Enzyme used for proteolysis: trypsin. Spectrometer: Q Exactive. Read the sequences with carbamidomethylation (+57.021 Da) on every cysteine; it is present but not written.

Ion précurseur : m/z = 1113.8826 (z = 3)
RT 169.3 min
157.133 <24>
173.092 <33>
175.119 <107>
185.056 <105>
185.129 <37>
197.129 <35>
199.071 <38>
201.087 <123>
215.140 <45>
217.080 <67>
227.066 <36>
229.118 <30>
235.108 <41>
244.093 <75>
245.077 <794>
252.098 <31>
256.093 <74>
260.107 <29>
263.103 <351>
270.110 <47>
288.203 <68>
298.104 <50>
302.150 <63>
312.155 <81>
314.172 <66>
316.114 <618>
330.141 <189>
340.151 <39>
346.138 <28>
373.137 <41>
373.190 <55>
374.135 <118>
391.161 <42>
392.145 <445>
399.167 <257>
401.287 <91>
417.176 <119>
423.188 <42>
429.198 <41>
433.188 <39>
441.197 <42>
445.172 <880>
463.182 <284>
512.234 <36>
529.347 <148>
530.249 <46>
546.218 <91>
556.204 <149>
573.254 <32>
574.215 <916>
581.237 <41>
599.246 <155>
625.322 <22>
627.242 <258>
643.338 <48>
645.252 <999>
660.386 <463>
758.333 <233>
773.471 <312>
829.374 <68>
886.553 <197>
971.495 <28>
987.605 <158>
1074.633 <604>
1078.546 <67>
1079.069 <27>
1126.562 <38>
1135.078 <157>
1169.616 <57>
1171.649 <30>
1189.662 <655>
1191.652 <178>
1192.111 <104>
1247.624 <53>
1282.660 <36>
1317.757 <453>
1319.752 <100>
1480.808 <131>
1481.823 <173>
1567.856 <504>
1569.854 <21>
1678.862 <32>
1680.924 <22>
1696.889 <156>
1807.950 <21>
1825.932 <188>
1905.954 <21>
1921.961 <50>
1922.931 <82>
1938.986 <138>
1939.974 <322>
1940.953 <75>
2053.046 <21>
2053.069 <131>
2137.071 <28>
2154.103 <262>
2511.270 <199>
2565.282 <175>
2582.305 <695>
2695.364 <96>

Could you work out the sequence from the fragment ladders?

Neutral precursor mass: 3338.626 Da, from m/z 1113.8826 at charge 3+.

y series (read from the C-terminus; start 19.018, water plus a proton):
y1 175.119: +156.101 = R
y2 288.203: +113.084 = L/I
y3 401.287: +113.084 = L/I
y4 529.347: +128.060 = Q
y5 660.386: +131.039 = M
y6 773.471: +113.085 = L/I
y7 886.553: +113.082 = L/I
y8 987.605: +101.052 = T
y9 1074.633: +87.028 = S
y10 1189.662: +115.029 = D
y11 1317.757: +128.095 = K
y12 1480.808: +163.051 = Y
y13 1567.856: +87.048 = S
y14 1696.889: +129.033 = E
y15 1825.932: +129.043 = E
y16 1939.974: +114.042 = N
y17 2053.069: +113.095 = L/I
y18 2154.103: +101.034 = T
y? 2511.270: +357.167 = an unread stretch
y? 2582.305: +71.035 = A
Last y ion to MH+: 757.33 = an unread stretch

Start at 1.007 (a proton) and follow the b series from the N-terminus:
b? 330.141: +329.134 = an unread stretch
b? 445.172: +115.031 = D
b? 574.215: +129.043 = E
b? 645.252: +71.037 = A
b? 758.333: +113.081 = L/I
b? 829.374: +71.041 = A

Reading, N- to C-terminus: [gap 329.134]DEALA[gap 357.167]TLNEESYKDSTLLMQLLR (unresolved stretches are given as masses). Leu and Ile weigh the same, so both are written L.

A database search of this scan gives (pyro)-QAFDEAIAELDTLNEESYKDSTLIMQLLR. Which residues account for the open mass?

- (pyro)-QAF: calculated 329.138, observed 329.134
- ELD: calculated 357.154, observed 357.167
The whole peptide comes to 3338.623 Da, against 3338.626 measured.

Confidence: 0.99
Identified fragments: int. AI-CO at 157.133, int. EA-CO at 173.092, y1 at 175.119, int. AI at 185.129, int. TL-H2O at 197.129, int. DT-H2O at 199.071, int. EA at 201.087, int. TL at 215.140, int. DT at 217.080, int. DE-H2O at 227.066, int. LD at 229.118, int. FD-CO at 235.108, int. NE at 244.093, int. DE at 245.077, int. MQ at 260.107, int. FD at 263.103, y2 at 288.203, int. DEA-H2O at 298.104, a3 at 302.150, int. EAI at 314.172, int. DEA at 316.114, b3 at 330.141, int. NEE at 373.137, int. IMQ at 373.190, int. FDE-H2O at 374.135, int. FDE at 392.145, y3 at 401.287, a4 at 417.176, int. DEAI at 429.198, b4 at 445.172, int. AFDE at 463.182, y4 at 529.347, a5 at 546.218, b5-H2O at 556.204, b5 at 574.215, b6-H2O at 627.242, b6 at 645.252, y5 at 660.386, b7 at 758.333, y6 at 773.471, b8 at 829.374, y7 at 886.553, y8 at 987.605, y9 at 1074.633, y19-NH3(2+) at 1126.562, y19(2+) at 1135.078, y10-H2O at 1171.649, y10 at 1189.662, y21-NH3(2+) at 1247.624, y22-H2O(2+) at 1282.660, y11 at 1317.757, y12 at 1480.808, y12 iso1 at 1481.823, y13 at 1567.856, y14 at 1696.889, y15 at 1825.932, y16-H2O at 1921.961, y16-NH3 at 1922.931, y16 at 1939.974, y17 at 2053.069, y18-NH3 at 2137.071, y18 at 2154.103, y21 at 2511.270, y22-NH3 at 2565.282, y22 at 2582.305, y23 at 2695.364